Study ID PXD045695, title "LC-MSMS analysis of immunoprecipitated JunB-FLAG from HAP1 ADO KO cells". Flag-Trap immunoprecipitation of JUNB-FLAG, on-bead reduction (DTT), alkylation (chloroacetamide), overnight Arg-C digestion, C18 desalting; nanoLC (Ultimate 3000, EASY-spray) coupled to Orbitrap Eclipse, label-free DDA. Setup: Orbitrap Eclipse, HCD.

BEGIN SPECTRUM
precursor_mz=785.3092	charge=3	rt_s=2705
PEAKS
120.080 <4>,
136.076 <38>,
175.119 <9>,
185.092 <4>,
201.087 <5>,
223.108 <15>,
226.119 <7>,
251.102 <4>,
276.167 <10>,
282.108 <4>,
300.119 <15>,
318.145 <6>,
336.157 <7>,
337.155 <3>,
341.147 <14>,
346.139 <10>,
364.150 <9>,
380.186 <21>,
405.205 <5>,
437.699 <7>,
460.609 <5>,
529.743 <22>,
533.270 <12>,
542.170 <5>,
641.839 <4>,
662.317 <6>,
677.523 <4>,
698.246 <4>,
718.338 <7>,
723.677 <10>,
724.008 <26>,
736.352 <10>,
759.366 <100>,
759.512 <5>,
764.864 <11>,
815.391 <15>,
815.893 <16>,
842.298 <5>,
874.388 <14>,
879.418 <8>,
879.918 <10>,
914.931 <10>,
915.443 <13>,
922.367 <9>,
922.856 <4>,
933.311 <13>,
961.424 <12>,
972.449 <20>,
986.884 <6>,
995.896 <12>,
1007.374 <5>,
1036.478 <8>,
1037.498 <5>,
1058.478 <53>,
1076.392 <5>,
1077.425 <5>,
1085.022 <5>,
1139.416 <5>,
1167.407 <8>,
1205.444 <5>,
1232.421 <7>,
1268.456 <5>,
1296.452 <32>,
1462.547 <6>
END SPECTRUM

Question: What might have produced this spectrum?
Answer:
* [Acetyl]-ASYFDEHDC[Carbamidomethyl]EPSDPEQETR - high

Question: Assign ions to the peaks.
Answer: immonium F = 120.080, immonium Y = 136.076, y1 = 175.119, internal-PS = 185.092, b2 = 201.087, internal-SY-CO = 223.108, internal-SY = 251.102, y2 = 276.167, internal-PSD-H2O = 282.108, internal-PSD = 300.119, a3 = 336.157, b3-H2O = 346.139, b3 = 364.150, y6^2+ = 380.186, y3 = 405.205, y7^2+ = 437.699, y9^2+ = 529.743, y4 = 533.270, internal-EHDC[Carbamidomethyl] = 542.170, y5 = 662.317, y6 = 759.366, y7 = 874.388, y8 = 961.424, y16-H2O^2+ = 986.884, y16^2+ = 995.896, b8 = 1007.374, y9 = 1058.478, y17^2+ = 1077.425, a9 = 1139.416, b9 = 1167.407, a10 = 1268.456, b10 = 1296.452

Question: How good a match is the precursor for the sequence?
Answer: The error is -0.8 ppm relative to the theoretical m/z of 785.3098.